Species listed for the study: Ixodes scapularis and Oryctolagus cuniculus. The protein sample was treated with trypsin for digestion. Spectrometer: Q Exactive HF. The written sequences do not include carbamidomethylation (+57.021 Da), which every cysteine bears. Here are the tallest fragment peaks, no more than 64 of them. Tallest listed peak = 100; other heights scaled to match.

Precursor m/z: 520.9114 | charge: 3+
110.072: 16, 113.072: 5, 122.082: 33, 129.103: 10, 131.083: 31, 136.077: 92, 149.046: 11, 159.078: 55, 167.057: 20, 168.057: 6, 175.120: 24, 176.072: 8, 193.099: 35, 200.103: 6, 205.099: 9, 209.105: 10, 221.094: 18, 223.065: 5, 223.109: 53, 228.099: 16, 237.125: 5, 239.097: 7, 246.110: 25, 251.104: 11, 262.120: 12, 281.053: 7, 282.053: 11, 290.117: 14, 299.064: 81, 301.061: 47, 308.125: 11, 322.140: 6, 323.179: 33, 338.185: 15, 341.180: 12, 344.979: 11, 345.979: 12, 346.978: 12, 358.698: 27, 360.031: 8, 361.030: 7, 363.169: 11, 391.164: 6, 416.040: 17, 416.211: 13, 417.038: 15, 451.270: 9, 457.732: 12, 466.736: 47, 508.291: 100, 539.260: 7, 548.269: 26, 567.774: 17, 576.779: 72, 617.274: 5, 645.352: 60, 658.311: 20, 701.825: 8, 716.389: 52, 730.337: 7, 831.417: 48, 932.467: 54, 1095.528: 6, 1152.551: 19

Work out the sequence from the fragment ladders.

Neutral mass 1559.712 Da (precursor m/z 520.9114, 3+).

The y ladder begins at 19.018 (water plus a proton) and is read from the C-terminus:
y1 175.120: +156.102 = R
y2 338.185: +163.065 = Y
y3 451.270: +113.085 = L/I
y4 508.291: +57.021 = G
y5 645.352: +137.061 = H
y6 716.389: +71.037 = A
y7 831.417: +115.028 = D
y8 932.467: +101.050 = T
y9 1095.528: +163.061 = Y
y10 1152.551: +57.023 = G
The whole peptide (MH+) lies 408.17 above the last y ion, matching a stretch of undetermined residues

Beginning at a proton (1.007), read the b ions from the N-terminus:
b2 159.078: +158.071 = a gap that could be A + S, or G + T
b3 246.110: +87.032 = S

Joining the ladders at b 246.110 and y 1152.551: 163.07 = Y

That gives [gap 158.071]SYGYTDAHGLYR; these steps do not settle the rest. Any L could be I.

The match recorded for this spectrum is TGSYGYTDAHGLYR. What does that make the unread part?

The gap of 158.071 is TG, calculated 158.069.
Peptide mass: 1559.700 Da (calculated).

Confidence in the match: confident
Labelled peaks: 110.07 imm(H) | 131.08 a2 | 136.08 imm(Y) | 159.08 b2 | 175.12 y1 | 193.10 internal-YG-CO | 209.11 internal-AH | 221.09 internal-YG | 223.11 internal-SY-CO | 228.10 b3-H2O | 246.11 b3 | 251.10 internal-SY | 290.12 internal-GSY-H2O | 308.13 internal-GSY | 322.14 internal-GYT | 323.18 y5++ | 338.19 y2 | 358.70 y6++ | 391.16 b4-H2O | 416.21 y7++ | 451.27 y3 | 457.73 y8-H2O++ | 466.74 y8++ | 508.29 y4 | 539.26 y9-H2O++ | 548.27 y9++ | 567.77 y10-H2O++ | 576.78 y10++ | 645.35 y5 | 658.31 y11++ | 701.83 y12++ | 716.39 y6 | 730.34 y13++ | 831.42 y7 | 932.47 y8 | 1095.53 y9 | 1152.55 y10